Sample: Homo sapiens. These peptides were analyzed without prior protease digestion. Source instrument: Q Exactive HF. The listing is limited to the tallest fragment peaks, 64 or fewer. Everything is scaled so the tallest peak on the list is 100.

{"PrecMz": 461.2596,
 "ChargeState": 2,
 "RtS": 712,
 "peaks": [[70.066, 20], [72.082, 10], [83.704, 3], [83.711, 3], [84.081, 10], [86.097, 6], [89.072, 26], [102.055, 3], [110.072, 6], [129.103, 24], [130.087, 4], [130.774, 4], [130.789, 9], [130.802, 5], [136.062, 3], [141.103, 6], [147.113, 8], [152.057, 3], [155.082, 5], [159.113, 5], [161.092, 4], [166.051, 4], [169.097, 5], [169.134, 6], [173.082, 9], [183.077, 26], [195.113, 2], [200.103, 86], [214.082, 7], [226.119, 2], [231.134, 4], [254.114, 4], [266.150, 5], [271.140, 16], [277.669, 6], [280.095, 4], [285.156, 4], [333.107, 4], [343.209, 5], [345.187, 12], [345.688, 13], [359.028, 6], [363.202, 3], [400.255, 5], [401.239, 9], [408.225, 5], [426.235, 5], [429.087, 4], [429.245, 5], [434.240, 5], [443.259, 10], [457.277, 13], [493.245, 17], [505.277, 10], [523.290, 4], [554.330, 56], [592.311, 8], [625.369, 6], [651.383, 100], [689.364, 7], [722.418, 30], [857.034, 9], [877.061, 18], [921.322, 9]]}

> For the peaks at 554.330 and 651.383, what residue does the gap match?
Here the gap is 97.053, a match for proline (P) with its residue mass of 97.053.

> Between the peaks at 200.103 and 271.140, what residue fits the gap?
Subtraction gives 71.037, which matches the residue mass of alanine (A) (71.037).

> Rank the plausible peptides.
* AQAPPPAAAK	confident

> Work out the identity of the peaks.
m/z 651.38: y7
m/z 200.10: b2
m/z 554.33: y6
m/z 722.42: y8
m/z 183.08: b2-NH3
m/z 129.10: y1-H2O
m/z 70.07: immonium P
m/z 271.14: b3
m/z 457.28: y5
m/z 84.08: immonium K-NH3
m/z 505.28: internal-PPPAAA
m/z 147.11: y1
m/z 277.67: y6^2+
m/z 141.10: internal-AP-CO
m/z 169.10: internal-AP
m/z 434.24: internal-PPPAA
m/z 408.23: internal-PPAAA
m/z 266.15: internal-APP
m/z 130.09: y1-NH3
m/z 254.11: b3-NH3
m/z 363.20: internal-APPP
m/z 195.11: internal-PP

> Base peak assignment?
The ion observed at m/z 651.383 is y7. It represents the last 7 residues (PPPAAAK), charge 1+.

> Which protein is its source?
Heat shock protein beta-6 (HSPB6, O14558), residues 151 to 160.

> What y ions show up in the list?
y1, y5, y6, y7 and y8.

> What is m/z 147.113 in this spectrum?
The peak at m/z 147.113 is assigned to y1, which represents the last residue (K), charge 1+.